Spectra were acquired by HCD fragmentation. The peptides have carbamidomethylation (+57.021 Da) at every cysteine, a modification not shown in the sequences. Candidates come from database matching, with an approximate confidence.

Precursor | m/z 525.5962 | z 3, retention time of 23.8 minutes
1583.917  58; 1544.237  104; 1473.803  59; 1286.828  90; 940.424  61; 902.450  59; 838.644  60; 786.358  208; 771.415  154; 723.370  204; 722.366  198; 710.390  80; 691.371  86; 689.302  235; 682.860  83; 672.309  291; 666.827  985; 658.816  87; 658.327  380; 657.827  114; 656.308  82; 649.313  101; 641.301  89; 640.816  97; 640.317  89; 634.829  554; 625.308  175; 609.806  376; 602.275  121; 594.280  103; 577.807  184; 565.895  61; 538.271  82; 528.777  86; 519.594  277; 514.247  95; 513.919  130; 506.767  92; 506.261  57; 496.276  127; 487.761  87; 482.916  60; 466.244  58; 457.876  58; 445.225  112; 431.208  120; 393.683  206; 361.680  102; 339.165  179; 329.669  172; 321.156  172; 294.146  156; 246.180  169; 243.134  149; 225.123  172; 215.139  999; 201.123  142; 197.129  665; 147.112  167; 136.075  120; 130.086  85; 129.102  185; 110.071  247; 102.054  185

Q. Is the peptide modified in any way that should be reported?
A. Yes. Reportable: oxidation on M12.

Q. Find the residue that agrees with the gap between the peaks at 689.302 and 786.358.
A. The match is proline (P): gap 97.056, residue mass 97.053.

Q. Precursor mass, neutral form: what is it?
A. 1573.767 Da = 3 × (m/z − 1.00728).

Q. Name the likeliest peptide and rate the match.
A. ELNYRLPSGNHM[Oxidation]K
How sure: 99%

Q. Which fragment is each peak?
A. {"215.139": "a2", "666.827": "y11 2+", "634.829": "y11-CH4SO 2+", "658.327": "b5-H2O", "609.806": "y10 2+", "519.594": "precursor-H2O 3+", "110.071": "imm H", "689.302": "y6", "786.358": "y7", "393.683": "y7 2+", "723.370": "y12 2+", "129.102": "y1-H2O", "102.054": "a1", "577.807": "y10-CH4SO 2+", "339.165": "b3-H2O", "625.308": "y6-CH4SO", "225.123": "b2-H2O", "329.669": "b5-H2O 2+", "147.112": "y1", "294.146": "y2", "771.415": "b6-H2O", "243.134": "b2", "602.275": "y5", "136.075": "imm Y", "431.208": "y3", "657.827": "y11-H2O 2+", "361.680": "y7-CH4SO 2+", "506.767": "b9-H2O 2+", "691.371": "y12-CH4SO 2+", "130.086": "y1-NH3", "538.271": "y5-CH4SO"}